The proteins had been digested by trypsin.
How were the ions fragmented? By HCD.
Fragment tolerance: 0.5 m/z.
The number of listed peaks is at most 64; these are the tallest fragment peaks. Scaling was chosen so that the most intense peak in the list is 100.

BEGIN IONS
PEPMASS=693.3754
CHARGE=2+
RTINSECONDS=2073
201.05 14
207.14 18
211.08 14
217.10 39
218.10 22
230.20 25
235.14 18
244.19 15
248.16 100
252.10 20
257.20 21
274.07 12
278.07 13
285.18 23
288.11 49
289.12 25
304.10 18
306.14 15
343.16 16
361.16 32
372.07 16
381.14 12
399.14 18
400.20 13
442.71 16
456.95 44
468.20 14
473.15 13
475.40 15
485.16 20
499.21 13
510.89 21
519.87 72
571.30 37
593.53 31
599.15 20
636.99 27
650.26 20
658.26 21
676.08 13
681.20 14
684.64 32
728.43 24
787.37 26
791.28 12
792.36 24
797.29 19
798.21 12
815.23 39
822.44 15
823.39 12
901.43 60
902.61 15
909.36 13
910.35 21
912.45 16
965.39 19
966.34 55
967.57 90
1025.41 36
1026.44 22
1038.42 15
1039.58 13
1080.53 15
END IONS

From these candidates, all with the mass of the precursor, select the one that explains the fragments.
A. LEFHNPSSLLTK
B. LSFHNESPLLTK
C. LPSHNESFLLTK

It is B, LSFHNESPLLTK.

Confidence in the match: 0.99
Assigned peaks: 248.16 is y2; 519.87 is y9 2+; 901.43 is y8; 815.23 is b7; 571.30 is y5; 1025.41 is b9; 361.16 is y3; 684.64 is p-H2O 2+; 593.53 is y10 2+; 636.99 is y11 2+; 787.37 is y7; 1026.44 is b9 iso1; 658.26 is y6; 599.15 is b5; 485.16 is b4; 797.29 is b7-H2O; 343.16 is y3-H2O; 912.45 is b8; 902.61 is y8 iso1; 1038.42 is y9; 201.05 is b2; 798.21 is b7-H2O iso1